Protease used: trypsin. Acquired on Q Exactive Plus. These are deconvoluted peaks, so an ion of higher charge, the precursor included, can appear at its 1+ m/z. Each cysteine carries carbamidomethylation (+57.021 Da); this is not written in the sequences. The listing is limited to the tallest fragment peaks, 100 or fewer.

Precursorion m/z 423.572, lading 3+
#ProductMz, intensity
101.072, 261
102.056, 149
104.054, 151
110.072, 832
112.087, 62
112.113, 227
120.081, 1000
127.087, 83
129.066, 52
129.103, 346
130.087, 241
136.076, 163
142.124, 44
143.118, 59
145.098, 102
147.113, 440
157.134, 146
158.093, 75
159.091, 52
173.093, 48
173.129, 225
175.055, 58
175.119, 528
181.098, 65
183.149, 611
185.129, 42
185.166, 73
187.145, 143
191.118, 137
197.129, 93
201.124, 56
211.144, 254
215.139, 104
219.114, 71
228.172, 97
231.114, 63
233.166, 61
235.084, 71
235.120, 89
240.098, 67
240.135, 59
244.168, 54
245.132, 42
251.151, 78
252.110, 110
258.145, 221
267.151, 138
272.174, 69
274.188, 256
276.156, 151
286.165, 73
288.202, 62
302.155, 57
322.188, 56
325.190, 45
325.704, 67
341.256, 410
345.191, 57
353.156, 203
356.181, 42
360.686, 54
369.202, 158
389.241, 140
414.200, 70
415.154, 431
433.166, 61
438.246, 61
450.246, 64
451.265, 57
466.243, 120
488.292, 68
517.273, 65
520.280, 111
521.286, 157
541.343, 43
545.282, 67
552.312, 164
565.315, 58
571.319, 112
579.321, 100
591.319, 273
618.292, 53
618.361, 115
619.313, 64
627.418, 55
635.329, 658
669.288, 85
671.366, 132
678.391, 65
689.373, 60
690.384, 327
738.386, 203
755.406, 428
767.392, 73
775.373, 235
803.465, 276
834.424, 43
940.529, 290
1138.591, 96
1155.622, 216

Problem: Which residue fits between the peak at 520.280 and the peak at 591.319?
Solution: Observed difference: 71.039. Matching residue: alanine (A). Residue mass: 71.037.

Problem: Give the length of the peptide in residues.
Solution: A total of 11 residues.

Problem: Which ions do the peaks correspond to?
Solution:
* 147.113 = y1
* 276.156 = y2
* 389.241 = y3
* 520.280 = y4
* 591.319 = y5
* 690.384 = y6
* 803.465 = y7
* 940.529 = y8
* 1155.622 = y10
* 215.139 = b2
* 466.243 = b4
* 579.321 = b5
* 678.391 = b6
* 129.103 = y1-H2O
* 130.087 = y1-NH3
* 258.145 = y2-H2O
* 1138.591 = y10-NH3
* 197.129 = b2-H2O
* 187.145 = a2
* 438.246 = a4
* 302.155 = int(VAM)
* 353.156 = int(TNH)
* 102.056 = imm(E)
* 104.054 = imm(M)
* 110.072 = imm(H)

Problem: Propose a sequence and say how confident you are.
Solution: ITNHLVAMIEK, 0.99

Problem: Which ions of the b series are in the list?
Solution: b2, b4, b5 and b6.

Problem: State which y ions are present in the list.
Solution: y1, y2, y3, y4, y5, y6, y7, y8 and y10.

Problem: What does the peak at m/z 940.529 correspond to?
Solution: For m/z 940.529, the assignment is y8: the last 8 residues (HLVAMIEK), charge 1+.